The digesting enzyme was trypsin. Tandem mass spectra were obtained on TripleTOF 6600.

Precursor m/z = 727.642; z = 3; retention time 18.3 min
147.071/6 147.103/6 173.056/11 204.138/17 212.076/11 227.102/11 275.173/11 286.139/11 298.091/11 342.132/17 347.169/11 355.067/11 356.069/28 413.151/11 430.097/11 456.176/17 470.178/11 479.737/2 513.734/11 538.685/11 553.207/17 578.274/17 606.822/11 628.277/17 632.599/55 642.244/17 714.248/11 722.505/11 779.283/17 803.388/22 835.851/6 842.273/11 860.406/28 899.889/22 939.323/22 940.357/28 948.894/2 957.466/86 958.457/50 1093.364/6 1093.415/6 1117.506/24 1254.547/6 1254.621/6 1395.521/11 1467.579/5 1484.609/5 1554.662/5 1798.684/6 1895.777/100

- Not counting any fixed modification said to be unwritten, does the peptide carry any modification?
  Yes. Modification(s): carbamidomethylation on C11.

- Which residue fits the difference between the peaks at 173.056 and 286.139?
  The distance between the peaks is 113.083, which fits the residue mass of leucine or isoleucine (L/I), 113.084.

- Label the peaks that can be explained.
  y2 +GK (204.138) | y3 +A (275.173) | y6 +SES (578.274) | y8 +PQ (803.388) | y9 +G (860.406) | y10 +P (957.466) | y11 +C(cam) (1117.506) | y12 +H (1254.547) | y15 +AND (1554.662) | y18 +PED (1895.777) | y18^3 (632.599) | b2 +GD (173.056) | b3 +I (286.139) | PED internal (342.132)

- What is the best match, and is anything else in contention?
  GDIPEDANDHC(cam)PGPQSESAGK
Chance of being right: 99%